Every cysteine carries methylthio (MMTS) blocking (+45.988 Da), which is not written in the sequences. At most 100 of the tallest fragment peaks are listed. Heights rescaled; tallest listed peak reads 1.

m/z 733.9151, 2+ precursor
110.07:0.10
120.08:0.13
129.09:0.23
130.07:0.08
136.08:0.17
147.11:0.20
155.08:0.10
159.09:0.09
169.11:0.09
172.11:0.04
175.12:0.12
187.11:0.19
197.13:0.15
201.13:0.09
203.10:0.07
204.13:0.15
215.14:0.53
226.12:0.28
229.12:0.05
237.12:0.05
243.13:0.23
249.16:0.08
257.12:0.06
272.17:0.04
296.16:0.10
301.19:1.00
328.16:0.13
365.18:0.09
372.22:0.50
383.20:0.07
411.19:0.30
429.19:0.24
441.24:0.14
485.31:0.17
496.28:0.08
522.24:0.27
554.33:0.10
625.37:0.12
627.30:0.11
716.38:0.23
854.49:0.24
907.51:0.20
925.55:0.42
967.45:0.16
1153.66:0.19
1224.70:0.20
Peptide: ELADIAQQIIAPGK
Reliability: firm
Modifications: none
Chemical formula: C65H111N17O21
Monoisotopic mass: 1465.8140 Da
Intensity explained: 62%
Protein match: Fructose-bisphosphate aldolase (ALDOC, A0AAD8CTE5)
Protein positions: 15-28
Measured neutral mass: 1465.816 Da
Order not fixed by the main ion series: E1-L2, A6-I9
Identified fragments: 147.11 = y1 | 204.13 = y2 | 301.19 = y3 | 372.22 = y4 | 485.31 = y5 | 925.55 = y9 | 1153.66 = y11 | 1224.70 = y12 | 243.13 = b2 | 429.19 = b4 | 187.11 = y2-NH3 | 296.16 = b3-H2O | 411.19 = b4-H2O | 215.14 = a2 | 155.08 = internal PG | 226.12 = internal APG | 229.12 = internal DI | 257.12 = internal QQ | 328.16 = internal AQQ | 441.24 = internal IAQQ

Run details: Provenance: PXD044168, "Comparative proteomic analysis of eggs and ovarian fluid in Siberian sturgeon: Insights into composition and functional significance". Derived from Acipenser baerii. The peptides come from proteins digested with trypsin. The mass spectrometer used for acquisition was Orbitrap Exploris 480.